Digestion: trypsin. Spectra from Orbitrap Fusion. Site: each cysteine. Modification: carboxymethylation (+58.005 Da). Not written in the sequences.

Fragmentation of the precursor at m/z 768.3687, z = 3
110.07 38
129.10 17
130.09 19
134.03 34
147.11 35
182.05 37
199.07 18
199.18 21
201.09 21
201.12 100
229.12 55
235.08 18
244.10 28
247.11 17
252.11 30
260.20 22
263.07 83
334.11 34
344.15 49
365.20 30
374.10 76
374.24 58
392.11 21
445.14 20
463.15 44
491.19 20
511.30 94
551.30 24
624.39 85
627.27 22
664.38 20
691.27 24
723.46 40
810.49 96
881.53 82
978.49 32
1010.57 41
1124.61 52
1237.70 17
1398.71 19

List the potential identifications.
  VEDM[Oxidation]AELTCLNEASVLHNLK: high

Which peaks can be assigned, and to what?
147.11 (y1+), 260.20 (y2+), 374.24 (y3+), 511.30 (y4+), 624.39 (y5+), 723.46 (y6+), 810.49 (y7+), 881.53 (y8+), 1010.57 (y9+), 1124.61 (y10+), 1237.70 (y11+), 1398.71 (y12+), 229.12 (b2+), 344.15 (b3+), 491.19 (b4+), 691.27 (b6+), 129.10 (y1-H2O+), 130.09 (y1-NH3+), 627.27 (b6-CH4SO+), 201.12 (a2+), 201.09 (internal-AE), 235.08 (internal-DM[Oxidation]-CO), 244.10 (internal-NE), 252.11 (internal-HN), 263.07 (internal-DM[Oxidation]), 334.11 (internal-DM[Oxidation]A), 365.20 (internal-LHN), 374.10 (internal-EDM[Oxidation]-H2O), 392.11 (internal-EDM[Oxidation]), 463.15 (internal-EDM[Oxidation]A), 110.07 (imm(H))